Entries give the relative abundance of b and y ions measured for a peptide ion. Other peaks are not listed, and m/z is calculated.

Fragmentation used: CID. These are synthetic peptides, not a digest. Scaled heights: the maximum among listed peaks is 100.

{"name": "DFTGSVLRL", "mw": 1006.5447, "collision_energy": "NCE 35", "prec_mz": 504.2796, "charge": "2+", "ms2": {"892.525": [1, "y8+"],"876.457": [18, "b8+"],"745.457": [61, "y7+"],"720.356": [10, "b7+"],"644.409": [50, "y6+"],"607.272": [10, "b6+"],"587.388": [17, "y5+"],"508.204": [1, "b5+"],"500.355": [3, "y4+"],"446.766": [6, "y8++"],"438.732": [100, "b8++"],"421.172": [10, "b4+"],"401.287": [29, "y3+"],"373.232": [14, "y7++"],"364.150": [25, "b3+"],"294.197": [1, "y5++"],"288.203": [19, "y2+"],"263.103": [21, "b2+"]}}

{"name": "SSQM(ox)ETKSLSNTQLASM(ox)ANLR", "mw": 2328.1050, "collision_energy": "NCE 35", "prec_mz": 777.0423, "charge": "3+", "ms2": {"1927.874": [1, "b18+"],"1709.801": [1, "b16+"],"1622.769": [1, "b15+"],"1438.648": [4, "b13+"],"1434.737": [1, "y13+"],"1321.653": [4, "y12+"],"1310.589": [18, "b12+"],"1234.621": [3, "y11+"],"1209.542": [9, "b11+"],"1121.544": [13, "y20++"],"1120.578": [9, "y10+"],"1095.499": [12, "b10+"],"1078.028": [62, "y19++"],"1078.004": [62, "b20++"],"1021.462": [42, "b19++"],"1019.530": [100, "y9+"],"1013.998": [11, "y18++"],"1008.467": [30, "b9+"],"964.440": [30, "b18++"],"940.481": [13, "y17++"],"928.922": [21, "b17++"],"895.383": [10, "b8+"],"891.472": [52, "y8+"],"875.959": [12, "y16++"],"855.404": [19, "b16++"],"825.436": [10, "y15++"],"811.888": [25, "b15++"],"808.351": [14, "b7+"],"761.388": [49, "y14++"],"717.872": [11, "y13++"],"707.350": [68, "y6+"],"680.256": [26, "b6+"],"661.330": [31, "y12++"],"655.798": [38, "b12++"],"620.318": [32, "y5+"],"605.274": [21, "b11++"],"579.208": [12, "b5+"],"548.253": [9, "b10++"],"510.269": [8, "y9++"],"473.283": [23, "y4+"],"450.165": [9, "b4+"],"448.195": [7, "b8++"],"446.239": [8, "y8++"],"402.246": [15, "y3+"],"354.179": [4, "y6++"],"303.130": [2, "b3+"],"288.203": [14, "y2+"],"237.145": [3, "y4++"]}}

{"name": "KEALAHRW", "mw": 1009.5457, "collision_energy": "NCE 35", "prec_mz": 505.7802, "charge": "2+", "ms2": {"882.458": [69, "y7+"],"806.463": [2, "b7+"],"753.415": [100, "y6+"],"682.378": [34, "y5+"],"650.362": [13, "b6+"],"569.294": [71, "y4+"],"513.303": [6, "b5+"],"498.257": [48, "y3+"],"442.266": [62, "b4+"],"441.733": [62, "y7++"],"403.735": [52, "b7++"],"377.211": [11, "y6++"],"361.198": [21, "y2+"],"341.693": [3, "y5++"],"329.182": [11, "b3+"],"285.151": [2, "y4++"],"258.145": [13, "b2+"],"257.155": [1, "b5++"],"205.097": [3, "y1+"]}}

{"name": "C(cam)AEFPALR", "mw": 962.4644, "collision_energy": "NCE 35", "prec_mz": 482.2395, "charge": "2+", "ms2": {"803.441": [5, "y7+"],"789.360": [5, "b7+"],"732.404": [100, "y6+"],"676.276": [1, "b6+"],"605.239": [2, "b5+"],"603.361": [70, "y5+"],"508.186": [25, "b4+"],"456.293": [96, "y4+"],"402.224": [1, "y7++"],"366.706": [1, "y6++"],"361.118": [61, "b3+"],"359.240": [41, "y3+"],"302.184": [1, "y5++"],"288.203": [2, "y2+"],"232.075": [38, "b2+"],"228.650": [2, "y4++"],"175.119": [4, "y1+"]}}

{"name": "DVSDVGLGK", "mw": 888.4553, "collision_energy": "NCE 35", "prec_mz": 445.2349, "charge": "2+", "ms2": {"774.436": [1, "y8+"],"743.357": [1, "b8+"],"686.336": [3, "b7+"],"675.367": [100, "y7+"],"588.335": [5, "y6+"],"573.251": [1, "b6+"],"516.230": [3, "b5+"],"473.308": [3, "y5+"],"417.162": [18, "b4+"],"387.721": [2, "y8++"],"374.240": [4, "y4+"],"338.187": [1, "y7++"],"317.218": [1, "y3+"],"302.135": [2, "b3+"],"237.158": [1, "y5++"],"215.103": [26, "b2+"],"204.134": [3, "y2+"],"147.113": [1, "y1+"]}}

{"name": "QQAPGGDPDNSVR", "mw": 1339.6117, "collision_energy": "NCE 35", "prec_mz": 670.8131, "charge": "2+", "ms2": {"1212.560": [1, "y12+"],"1166.507": [1, "b12+"],"1084.502": [7, "y11+"],"1067.439": [1, "b11+"],"1013.465": [31, "y10+"],"980.407": [1, "b10+"],"916.412": [4, "y9+"],"866.364": [1, "b9+"],"859.390": [3, "y8+"],"802.369": [4, "y7+"],"751.337": [1, "b8+"],"687.342": [32, "y6+"],"654.284": [7, "b7+"],"606.784": [1, "y12++"],"590.289": [1, "y5+"],"542.755": [16, "y11++"],"539.257": [1, "b6+"],"507.236": [100, "y10++"],"482.236": [1, "b5+"],"475.262": [3, "y4+"],"430.199": [1, "y8++"],"425.214": [1, "b4+"],"401.688": [1, "y7++"],"361.219": [1, "y3+"],"344.175": [1, "y6++"],"328.162": [9, "b3+"],"274.187": [1, "y2+"],"257.124": [3, "b2+"]}}

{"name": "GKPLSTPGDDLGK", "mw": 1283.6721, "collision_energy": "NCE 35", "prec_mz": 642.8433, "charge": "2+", "ms2": {"1138.574": [2, "b12+"],"1099.563": [50, "y11+"],"1081.552": [5, "b11+"],"1002.510": [5, "y10+"],"968.468": [8, "b10+"],"889.426": [29, "y9+"],"853.441": [5, "b9+"],"802.394": [12, "y8+"],"738.414": [1, "b8+"],"701.346": [27, "y7+"],"681.393": [1, "b7+"],"614.333": [3, "y12++"],"604.294": [2, "y6+"],"584.340": [8, "b6+"],"550.285": [100, "y11++"],"547.272": [1, "y5+"],"541.280": [13, "b11++"],"501.759": [1, "y10++"],"483.293": [4, "b5+"],"445.217": [1, "y9++"],"432.245": [8, "y4+"],"427.224": [1, "b9++"],"396.261": [2, "b4+"],"351.177": [1, "y7++"],"341.200": [1, "b7++"],"317.218": [9, "y3+"],"302.650": [1, "y6++"],"283.176": [1, "b3+"],"204.134": [1, "y2+"],"186.124": [3, "b2+"]}}

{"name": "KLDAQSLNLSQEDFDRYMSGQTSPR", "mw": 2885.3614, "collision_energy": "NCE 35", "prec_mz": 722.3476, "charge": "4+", "ms2": {"1559.691": [1, "y13+"],"1442.712": [1, "b13+"],"1327.685": [1, "b12+"],"1308.106": [1, "b23++"],"1264.590": [1, "b22++"],"1214.066": [1, "b21++"],"1198.643": [2, "b11+"],"1182.568": [3, "y10+"],"1150.037": [4, "b20++"],"1122.521": [10, "y19++"],"1121.526": [19, "b19++"],"1078.010": [60, "b18++"],"1070.584": [11, "b10+"],"1065.979": [22, "y18++"],"1026.467": [8, "y9+"],"1012.490": [97, "b17++"],"1008.958": [11, "y17++"],"983.552": [31, "b9+"],"952.416": [56, "y16++"],"930.958": [61, "b16++"],"920.096": [14, "y24+++"],"908.900": [33, "y15++"],"882.401": [12, "y23+++"],"872.406": [25, "b23+++"],"870.468": [30, "b8+"],"863.404": [21, "y8+"],"852.907": [10, "b15++"],"844.870": [53, "y14++"],"844.059": [100, "y22+++"],"843.396": [100, "b22+++"],"820.380": [10, "y21+++"],"809.713": [31, "b21+++"],"795.394": [18, "b14++"],"780.349": [60, "y13++"],"777.694": [8, "y20+++"],"767.027": [6, "b20+++"],"756.425": [30, "b7+"],"748.683": [24, "y19+++"],"748.020": [41, "b19+++"],"732.363": [55, "y7+"],"710.988": [31, "y18+++"],"675.329": [27, "b17+++"],"672.974": [28, "y17+++"],"664.346": [44, "b12++"],"649.301": [14, "y11++"],"645.331": [27, "y6+"],"643.341": [15, "b6+"],"635.279": [19, "y16+++"],"620.974": [14, "b16+++"],"606.269": [18, "y15+++"],"599.825": [19, "b11++"],"591.788": [17, "y10++"],"588.310": [21, "y5+"],"563.583": [6, "y14+++"],"556.309": [11, "b5+"],"535.796": [27, "b10++"],"520.568": [3, "y13+++"],"492.280": [35, "b9++"],"482.226": [3, "y12+++"],"460.251": [35, "y4+"],"433.203": [1, "y11+++"],"432.206": [4, "y8++"],"428.250": [6, "b4+"],"378.716": [2, "b7++"],"366.685": [7, "y7++"],"359.204": [21, "y3+"],"357.213": [8, "b3+"],"323.169": [3, "y6++"],"322.174": [3, "b6++"],"294.659": [3, "y5++"],"272.172": [8, "y2+"],"242.186": [3, "b2+"],"230.629": [1, "y4++"],"214.629": [1, "b4++"]}}

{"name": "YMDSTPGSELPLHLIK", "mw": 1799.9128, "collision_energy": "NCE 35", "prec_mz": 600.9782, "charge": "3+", "ms2": {"1203.710": [1, "y11+"],"1106.657": [1, "y10+"],"1081.451": [1, "b10+"],"1049.635": [1, "y9+"],"968.367": [2, "b9+"],"962.603": [1, "y8+"],"839.324": [1, "b8+"],"833.561": [1, "y7+"],"827.911": [1, "b15++"],"819.432": [12, "y15++"],"771.369": [1, "b14++"],"753.912": [100, "y14++"],"752.292": [1, "b7+"],"720.477": [7, "y6+"],"714.827": [2, "b13++"],"696.398": [10, "y13++"],"695.271": [1, "b6+"],"652.882": [4, "y12++"],"623.424": [1, "y5+"],"602.358": [1, "y11++"],"525.321": [1, "y9++"],"510.340": [3, "y4+"],"497.170": [1, "b4+"],"417.284": [2, "y7++"],"410.138": [3, "b3+"],"373.281": [1, "y3+"],"360.742": [1, "y6++"],"312.216": [2, "y5++"],"295.111": [6, "b2+"],"260.197": [1, "y2+"],"255.674": [1, "y4++"],"187.144": [1, "y3++"]}}

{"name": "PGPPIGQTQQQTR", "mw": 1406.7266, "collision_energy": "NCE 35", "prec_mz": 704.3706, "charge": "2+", "ms2": {"1310.681": [1, "y12+"],"1253.660": [1, "y11+"],"1233.622": [1, "b12+"],"1156.607": [6, "y10+"],"1132.575": [1, "b11+"],"1059.554": [2, "y9+"],"1004.516": [1, "b10+"],"946.470": [11, "y8+"],"889.449": [2, "y7+"],"876.457": [1, "b9+"],"761.390": [4, "y6+"],"748.399": [1, "b8+"],"660.342": [2, "y5+"],"655.844": [8, "y12++"],"647.351": [3, "b7+"],"627.333": [100, "y11++"],"578.807": [3, "y10++"],"532.284": [2, "y4+"],"530.281": [1, "y9++"],"519.293": [1, "b6+"],"473.739": [1, "y8++"],"462.271": [3, "b5+"],"445.228": [1, "y7++"],"404.225": [1, "y3+"],"349.187": [1, "b4+"],"276.167": [1, "y2+"],"252.134": [1, "b3+"]}}

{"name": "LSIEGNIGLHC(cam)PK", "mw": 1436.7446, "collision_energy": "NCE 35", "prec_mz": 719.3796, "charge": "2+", "ms2": {"1291.646": [2, "b12+"],"1237.636": [2, "y11+"],"1194.594": [7, "b11+"],"1124.552": [7, "y10+"],"1034.563": [18, "b10+"],"995.509": [21, "y9+"],"938.488": [5, "y8+"],"897.504": [3, "b9+"],"824.445": [10, "y7+"],"784.420": [1, "b8+"],"727.398": [1, "b7+"],"711.361": [100, "y6+"],"662.838": [14, "y12++"],"654.339": [16, "y5+"],"646.327": [5, "b12++"],"619.322": [27, "y11++"],"614.314": [6, "b6+"],"562.779": [7, "y10++"],"541.255": [10, "y4+"],"500.271": [3, "b5+"],"498.258": [5, "y9++"],"443.250": [3, "b4+"],"404.196": [14, "y3+"],"356.184": [1, "y6++"],"314.207": [1, "b3+"],"244.166": [5, "y2+"],"201.123": [1, "b2+"]}}

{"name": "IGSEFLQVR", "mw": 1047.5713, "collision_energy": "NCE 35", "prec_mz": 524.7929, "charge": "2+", "ms2": {"935.495": [45, "y8+"],"878.473": [50, "y7+"],"874.467": [16, "b8+"],"791.441": [23, "y6+"],"775.398": [17, "b7+"],"662.398": [100, "y5+"],"647.340": [19, "b6+"],"534.256": [11, "b5+"],"515.330": [59, "y4+"],"468.251": [6, "y8++"],"439.740": [26, "y7++"],"402.246": [65, "y3+"],"396.224": [2, "y6++"],"387.187": [21, "b4+"],"331.703": [3, "y5++"],"274.187": [33, "y2+"],"258.169": [6, "y4++"],"258.145": [6, "b3+"],"175.119": [11, "y1+"],"171.113": [9, "b2+"]}}

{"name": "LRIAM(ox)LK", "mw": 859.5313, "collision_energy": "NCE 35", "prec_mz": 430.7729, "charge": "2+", "ms2": {"747.455": [1, "y6+"],"714.433": [100, "b6+"],"601.349": [67, "b5+"],"591.353": [35, "y5+"],"478.269": [7, "y4+"],"454.314": [21, "b4+"],"407.232": [13, "y3+"],"383.277": [5, "b3+"],"374.231": [7, "y6++"],"357.720": [21, "b6++"],"301.178": [12, "b5++"],"296.180": [1, "y5++"],"270.192": [18, "b2+"],"260.197": [20, "y2+"],"239.638": [1, "y4++"],"227.660": [1, "b4++"],"147.113": [31, "y1+"]}}

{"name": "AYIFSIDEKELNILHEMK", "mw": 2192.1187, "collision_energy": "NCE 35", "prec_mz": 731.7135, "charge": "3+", "ms2": {"1536.794": [1, "b13+"],"1498.757": [1, "y12+"],"1423.710": [1, "b12+"],"1383.730": [1, "y11+"],"1309.667": [1, "b11+"],"1254.688": [1, "y10+"],"1196.583": [3, "b10+"],"1126.593": [1, "y9+"],"1067.541": [1, "b9+"],"1061.548": [2, "y17++"],"1024.014": [5, "b17++"],"997.550": [2, "y8+"],"980.016": [69, "y16++"],"958.494": [13, "b16++"],"923.474": [100, "y15++"],"893.972": [2, "b15++"],"884.466": [4, "y7+"],"849.940": [47, "y14++"],"825.443": [1, "b14++"],"810.403": [1, "b7+"],"806.424": [14, "y13++"],"770.423": [3, "y6+"],"768.901": [2, "b13++"],"749.882": [5, "y12++"],"712.359": [3, "b12++"],"695.376": [2, "b6+"],"692.369": [6, "y11++"],"657.339": [7, "y5+"],"655.337": [3, "b11++"],"627.847": [2, "y10++"],"598.795": [2, "b10++"],"582.292": [2, "b5+"],"544.255": [7, "y4+"],"534.274": [1, "b9++"],"499.279": [2, "y8++"],"495.260": [2, "b4+"],"442.737": [1, "y7++"],"407.196": [2, "y3+"],"385.715": [1, "y6++"],"348.192": [6, "b3+"],"278.153": [3, "y2+"],"235.108": [8, "b2+"]}}